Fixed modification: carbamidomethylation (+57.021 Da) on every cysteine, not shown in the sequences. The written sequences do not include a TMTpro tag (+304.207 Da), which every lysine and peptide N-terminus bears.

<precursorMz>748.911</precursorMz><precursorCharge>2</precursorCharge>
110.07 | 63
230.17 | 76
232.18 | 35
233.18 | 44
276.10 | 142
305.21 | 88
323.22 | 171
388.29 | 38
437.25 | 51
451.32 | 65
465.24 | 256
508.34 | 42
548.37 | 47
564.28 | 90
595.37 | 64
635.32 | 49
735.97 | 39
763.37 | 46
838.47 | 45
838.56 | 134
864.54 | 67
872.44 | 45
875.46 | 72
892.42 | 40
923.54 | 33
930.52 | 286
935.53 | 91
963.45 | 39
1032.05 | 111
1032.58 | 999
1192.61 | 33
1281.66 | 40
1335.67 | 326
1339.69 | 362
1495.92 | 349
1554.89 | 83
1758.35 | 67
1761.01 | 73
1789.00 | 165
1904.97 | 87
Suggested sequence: CPPGWSGK
Confidence in the match: 99%
Elemental formula: C55[13C]14H107N13[15N]4O17S; Theoretical neutral mass: 1495.8103 Da; Bond coverage: 6 of 7; Measured neutral mass: 1495.807 Da
Assigned peaks:
| m/z | ion |
|---|---|
| 305.21 | intact tag |
| 437.25 | a1 |
| 451.32 | y1 |
| 465.24 | b1 |
| 508.34 | y2 |
| 595.37 | y3 |
| 838.47 | y5 |
| 935.53 | y6 |
| 1032.58 | y7 |

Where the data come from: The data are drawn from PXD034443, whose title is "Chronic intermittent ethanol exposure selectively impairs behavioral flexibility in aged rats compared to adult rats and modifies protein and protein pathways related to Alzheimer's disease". Species sampled: Rattus norvegicus. Proteins were proteolysed with trypsin. Spectra from Q Exactive HF.